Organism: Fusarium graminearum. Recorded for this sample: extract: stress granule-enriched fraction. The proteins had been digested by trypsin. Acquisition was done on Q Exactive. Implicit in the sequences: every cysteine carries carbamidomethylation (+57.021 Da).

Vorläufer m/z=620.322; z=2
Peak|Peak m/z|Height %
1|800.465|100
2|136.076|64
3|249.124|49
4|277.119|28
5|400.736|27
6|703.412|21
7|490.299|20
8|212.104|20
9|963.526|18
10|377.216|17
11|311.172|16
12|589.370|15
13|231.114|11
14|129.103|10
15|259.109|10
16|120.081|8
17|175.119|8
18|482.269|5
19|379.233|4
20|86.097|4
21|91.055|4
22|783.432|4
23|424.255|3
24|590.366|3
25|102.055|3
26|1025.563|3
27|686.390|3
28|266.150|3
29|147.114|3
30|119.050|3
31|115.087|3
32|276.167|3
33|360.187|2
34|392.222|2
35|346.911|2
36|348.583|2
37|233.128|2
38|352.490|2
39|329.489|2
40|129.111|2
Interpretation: EFYPNVITTR (confidence 0.99)
Modifications: none | Formula: C57H86N14O17 | Calculated monoisotopic mass: 1238.6295 Da | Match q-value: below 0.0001 | Measured neutral mass: 1238.629 Da | Order taken from the database: E1-F2
Annotation: 175.119 -> y1, 276.167 -> y2, 377.216 -> y3, 490.299 -> y4, 589.370 -> y5, 703.412 -> y6, 800.465 -> y7, 400.736 -> y7²⁺, 963.526 -> y8, 482.269 -> y8²⁺, 277.119 -> b2, 360.187 -> y3-NH3, 686.390 -> y6-NH3, 783.432 -> y7-NH3, 392.222 -> y7-NH3²⁺, 259.109 -> b2-H2O, 102.055 -> a1, 249.124 -> a2, 212.104 -> int(PN), 311.172 -> int(PNV), 424.255 -> int(PNVI), 86.097 -> L/I immonium, 120.081 -> F immonium, 136.076 -> Y immonium